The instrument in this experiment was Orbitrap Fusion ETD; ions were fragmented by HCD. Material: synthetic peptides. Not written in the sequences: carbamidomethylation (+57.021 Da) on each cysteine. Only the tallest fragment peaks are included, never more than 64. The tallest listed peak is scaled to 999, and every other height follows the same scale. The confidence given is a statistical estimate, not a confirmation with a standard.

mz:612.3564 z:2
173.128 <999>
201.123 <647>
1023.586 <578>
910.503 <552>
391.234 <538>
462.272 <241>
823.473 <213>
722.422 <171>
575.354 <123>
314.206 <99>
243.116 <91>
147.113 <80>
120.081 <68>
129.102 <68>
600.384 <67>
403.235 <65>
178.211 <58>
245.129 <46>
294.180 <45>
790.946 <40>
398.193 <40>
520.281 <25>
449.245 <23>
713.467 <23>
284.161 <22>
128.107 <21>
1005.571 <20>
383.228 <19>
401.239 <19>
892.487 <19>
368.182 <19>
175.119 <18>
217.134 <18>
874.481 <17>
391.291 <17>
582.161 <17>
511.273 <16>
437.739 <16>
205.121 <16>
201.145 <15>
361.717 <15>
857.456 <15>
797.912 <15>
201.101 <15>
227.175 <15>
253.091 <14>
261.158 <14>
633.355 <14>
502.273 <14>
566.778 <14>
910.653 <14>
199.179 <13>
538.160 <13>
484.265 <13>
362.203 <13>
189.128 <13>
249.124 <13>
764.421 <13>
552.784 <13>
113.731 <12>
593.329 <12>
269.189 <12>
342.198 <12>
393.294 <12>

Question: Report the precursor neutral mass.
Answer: 1222.698 Da = 2 × (m/z − 1.00728).

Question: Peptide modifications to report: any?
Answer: No, nothing to report.

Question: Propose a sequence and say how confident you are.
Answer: SILSTFLAPFK
Estimated confidence: 0.99

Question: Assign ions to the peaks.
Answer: y1 147.113; y2 294.180; y3 391.234; y4 462.272; y5 575.354; y6 722.422; y6(2+) 361.717; y7 823.473; y8 910.503; y9 1023.586; b2 201.123; b3 314.206; b4 401.239; y1-H2O 129.102; y7-H2O(2+) 403.235; y8-H2O 892.487; y9-H2O 1005.571; b4-H2O 383.228; a2 173.128; int. IL-CO 199.179; int. PF-CO 217.134; int. IL 227.175; int. PF 245.129; int. TF 249.124; int. FL 261.158; int. TFL 362.203; int. LSTF 449.245; imm. F 120.081

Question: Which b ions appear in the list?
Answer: b2, b3 and b4.

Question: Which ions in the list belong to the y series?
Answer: y1, y2, y3, y4, y5, y6, y7, y8 and y9.

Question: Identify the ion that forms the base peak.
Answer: The ion a2 gives the peak at m/z 173.128; it corresponds to the first 2 residues (SI), charge 1+, minus CO.